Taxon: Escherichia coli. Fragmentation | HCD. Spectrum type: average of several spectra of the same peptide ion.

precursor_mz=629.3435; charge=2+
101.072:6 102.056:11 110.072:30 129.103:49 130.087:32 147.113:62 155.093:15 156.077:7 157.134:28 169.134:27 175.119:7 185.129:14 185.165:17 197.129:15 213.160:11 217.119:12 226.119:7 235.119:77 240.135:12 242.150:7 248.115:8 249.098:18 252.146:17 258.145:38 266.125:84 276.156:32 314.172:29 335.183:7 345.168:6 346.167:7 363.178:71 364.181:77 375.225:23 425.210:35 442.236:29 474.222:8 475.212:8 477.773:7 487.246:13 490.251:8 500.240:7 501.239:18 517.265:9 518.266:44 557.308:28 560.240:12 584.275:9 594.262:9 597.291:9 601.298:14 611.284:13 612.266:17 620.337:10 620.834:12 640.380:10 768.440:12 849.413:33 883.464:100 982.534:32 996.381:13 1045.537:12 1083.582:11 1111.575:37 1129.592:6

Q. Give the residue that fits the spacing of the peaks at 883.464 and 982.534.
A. A residue mass of 99.068, that of valine (V), matches the observed gap of 99.070.

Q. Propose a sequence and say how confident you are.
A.
- LQREIQDVEK: 99%

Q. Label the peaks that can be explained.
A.
101.072	imm(Q)
102.056	imm(E)
129.103	y1-H2O
130.087	y1-NH3
147.113	y1
242.150	b2
258.145	y2-H2O
276.156	y2
375.225	y3
442.236	b7++
490.251	y4
620.337	precursor-H2O++
620.834	precursor-NH3++
640.380	b5
768.440	b6
883.464	b7
982.534	b8
1083.582	a9
1111.575	b9

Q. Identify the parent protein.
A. Pole-localizer protein TmaR (tmaR, P0A8M6), residues 24 to 33.